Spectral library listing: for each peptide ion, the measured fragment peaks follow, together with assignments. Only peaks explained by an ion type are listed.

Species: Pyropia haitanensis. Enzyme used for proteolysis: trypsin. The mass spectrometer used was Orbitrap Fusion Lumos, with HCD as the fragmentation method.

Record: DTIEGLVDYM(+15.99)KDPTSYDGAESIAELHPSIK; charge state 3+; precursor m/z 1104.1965
189.087 7.8% a2
199.071 9.6% b2-H2O
215.141 7.7% int(TI)
217.082 21.3% b2
243.135 12.0% int(IE)
276.141 8.4% int(M(+15.99)K)
300.154 18.2% int(IEG)
312.157 42.7% b3-H2O
330.167 13.2% b3
347.229 11.9% y3
444.284 100.0% y4
459.209 12.1% b4
498.226 19.1% b5-H2O
516.231 24.5% b5
563.332 15.7% y5-H2O
581.341 28.0% y5
601.320 10.6% a6
611.306 19.4% b6-H2O
629.318 22.9% b6
694.426 20.4% y6
728.373 9.3% b7
823.457 25.0% y7
894.510 63.8% y8
1007.585 20.4% y9
1079.518 9.9% y20++
1094.626 47.4% y10
1223.660 37.6% y11
1294.696 11.9% y12
1332.613 16.0% y24-H2O++
1351.724 42.1% y13
1396.651 23.1% b12
1466.739 24.5% y14
1467.753 27.3% y14 M+1
1629.813 10.7% y15
1716.864 13.2% y16
1914.907 24.0% y18
How sure: 0.99

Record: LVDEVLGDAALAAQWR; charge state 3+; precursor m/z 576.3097
175.118 12.3% y1
185.165 31.4% a2
213.159 15.0% b2
361.194 11.9% y2
443.217 11.1% int(VDEV)
457.234 18.5% b4
556.299 14.6% b5
560.296 67.7% y4
570.314 12.5% prec-H2O+++
631.333 100.0% y5
744.415 46.3% y6
815.454 19.9% y7
841.442 19.0% b8
912.468 12.1% b9
983.510 16.4% b10
1058.546 14.2% y10
How sure: 0.99